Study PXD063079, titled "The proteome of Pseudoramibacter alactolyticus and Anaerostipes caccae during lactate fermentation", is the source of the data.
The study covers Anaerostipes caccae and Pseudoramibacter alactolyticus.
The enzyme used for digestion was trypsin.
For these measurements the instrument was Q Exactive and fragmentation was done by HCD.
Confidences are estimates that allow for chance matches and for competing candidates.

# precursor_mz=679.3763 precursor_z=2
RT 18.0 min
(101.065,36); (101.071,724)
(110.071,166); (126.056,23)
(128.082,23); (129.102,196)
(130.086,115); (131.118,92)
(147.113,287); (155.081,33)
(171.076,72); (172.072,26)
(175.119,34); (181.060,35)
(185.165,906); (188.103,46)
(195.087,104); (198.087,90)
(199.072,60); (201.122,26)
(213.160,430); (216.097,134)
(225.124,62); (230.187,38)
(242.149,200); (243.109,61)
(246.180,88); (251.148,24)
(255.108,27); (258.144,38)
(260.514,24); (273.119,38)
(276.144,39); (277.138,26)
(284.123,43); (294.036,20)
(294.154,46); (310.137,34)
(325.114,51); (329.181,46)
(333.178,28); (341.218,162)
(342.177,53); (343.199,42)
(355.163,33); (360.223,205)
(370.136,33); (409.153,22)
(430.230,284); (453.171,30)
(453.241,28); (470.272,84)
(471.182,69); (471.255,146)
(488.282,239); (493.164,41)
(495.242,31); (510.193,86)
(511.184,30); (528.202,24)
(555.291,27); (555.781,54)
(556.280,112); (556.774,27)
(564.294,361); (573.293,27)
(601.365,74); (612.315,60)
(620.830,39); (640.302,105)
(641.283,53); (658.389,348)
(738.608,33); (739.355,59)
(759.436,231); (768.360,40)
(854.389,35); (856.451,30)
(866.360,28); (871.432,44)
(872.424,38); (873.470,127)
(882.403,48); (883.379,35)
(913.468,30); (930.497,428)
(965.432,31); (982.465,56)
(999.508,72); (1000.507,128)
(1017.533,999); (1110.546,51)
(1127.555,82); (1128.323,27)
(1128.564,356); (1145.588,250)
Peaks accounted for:
147.113 y1
246.180 y2
360.223 y3
488.282 y4
601.365 y5
658.389 y6
759.436 y7
873.470 y8
930.497 y9
1017.533 y10
1145.588 y11
573.293 y11++
213.160 b2
341.218 b3
129.102 y1-H2O
130.086 y1-NH3
343.199 y3-NH3
470.272 y4-H2O
471.255 y4-NH3
856.451 y8-NH3
913.468 y9-NH3
1000.507 y10-NH3
1128.564 y11-NH3
564.294 y11-H2O++
620.830 y12-H2O++
185.165 a2
172.072 int GN
188.103 int QS-CO
198.087 int QS-H2O
216.097 int QS
242.149 int LQ
243.109 int QN
255.108 int QSG-H2O
273.119 int QSG
329.181 int LQS
342.177 int QNV
101.071 imm. Q
Candidates, best first:
1. VLQSGNTGIQNVK - almost certain, 99%
Modified residues: none; Molecular formula: C57H100N18O20; Precursor error: +1.4 ppm; Bond coverage: 11 of 12; From protein: G5 domain protein (HMP0721_0569, E6MEY6); Measured neutral mass: 1356.738 Da; Stretches of unproven order: V1-L2